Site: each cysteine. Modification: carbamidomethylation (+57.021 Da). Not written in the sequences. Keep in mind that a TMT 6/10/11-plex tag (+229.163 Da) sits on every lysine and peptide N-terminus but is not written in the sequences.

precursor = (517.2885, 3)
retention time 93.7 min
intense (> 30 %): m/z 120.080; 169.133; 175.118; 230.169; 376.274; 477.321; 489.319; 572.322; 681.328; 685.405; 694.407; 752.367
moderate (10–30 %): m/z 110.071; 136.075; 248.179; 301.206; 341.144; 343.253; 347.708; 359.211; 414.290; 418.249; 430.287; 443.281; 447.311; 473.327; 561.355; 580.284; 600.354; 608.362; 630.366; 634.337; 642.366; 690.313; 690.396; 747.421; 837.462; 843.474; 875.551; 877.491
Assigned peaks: 175.118 is y1, 580.284 is y5, 681.328 is y6, 752.367 is y7, 443.281 is b2, 572.322 is b3, 685.405 is b4, 136.075 is imm(Y), 230.169 is cleaved tag
Plausible peptides: {"VNELIATGQYGR": "99%"}
Modified residues: only the fixed ones; Theoretical neutral mass: 1548.8463 Da; Precursor error: -1.7 ppm; Bonds covered: 7 of 11; Organism: Felis catus; Observed mass: 1548.844 Da

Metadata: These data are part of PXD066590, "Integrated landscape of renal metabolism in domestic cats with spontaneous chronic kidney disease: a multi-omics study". Sample from Felis catus. Sample details: material: kidney cortex. Proteins were digested with trypsin. Measurements were performed with Orbitrap Fusion Lumos as the instrument.